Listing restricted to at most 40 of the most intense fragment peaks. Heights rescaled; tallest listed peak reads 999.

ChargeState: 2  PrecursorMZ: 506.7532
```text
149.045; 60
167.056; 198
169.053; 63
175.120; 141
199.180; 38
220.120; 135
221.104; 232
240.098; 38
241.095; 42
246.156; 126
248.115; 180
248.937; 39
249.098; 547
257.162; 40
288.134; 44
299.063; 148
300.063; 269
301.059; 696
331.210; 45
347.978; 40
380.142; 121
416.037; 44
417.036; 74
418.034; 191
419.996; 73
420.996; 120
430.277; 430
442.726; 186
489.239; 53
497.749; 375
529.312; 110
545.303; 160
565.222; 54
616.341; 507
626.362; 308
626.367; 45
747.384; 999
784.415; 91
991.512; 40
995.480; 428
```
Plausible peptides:
  QHMADVGVR, probability 0.99
PTMs: none
Cleavages seen: 7 of 8
Taxon: Trichoplusia ni
Observed mass: 1011.492 Da
Annotation:
```text
149.045; 60 n/a
167.056; 198 n/a
169.053; 63 n/a
175.120; 141 y1
199.180; 38 n/a
220.120; 135 n/a
221.104; 232 n/a
240.098; 38 n/a
241.095; 42 n/a
246.156; 126 n/a
248.115; 180 b2-H2O
248.937; 39 n/a
249.098; 547 b2-NH3
257.162; 40 y2-NH3
288.134; 44 n/a
299.063; 148 n/a
300.063; 269 n/a
301.059; 696 n/a
331.210; 45 y3
347.978; 40 n/a
380.142; 121 b3-NH3
416.037; 44 n/a
417.036; 74 n/a
418.034; 191 n/a
419.996; 73 n/a
420.996; 120 n/a
430.277; 430 y4
442.726; 186 y8^2+
489.239; 53 n/a
497.749; 375 parent-H2O^2+
529.312; 110 n/a
545.303; 160 y5
565.222; 54 b5-H2O
616.341; 507 y6
626.362; 308 n/a
626.367; 45 n/a
747.384; 999 y7
784.415; 91 n/a
991.512; 40 n/a
995.480; 428 n/a
```

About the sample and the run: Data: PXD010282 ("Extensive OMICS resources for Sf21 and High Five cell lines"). Organisms in this study: Spodoptera frugiperda and Trichoplusia ni. Experimental condition: strain: High Five; material: cells; extract: tryptic peptides, high pH reversed-phase prefractionated; method: MaxQuant Andromeda peak list, HCD FTMS. Digestion was done with trypsin. The software merged each recognised isotope cluster into one peak at charge 1.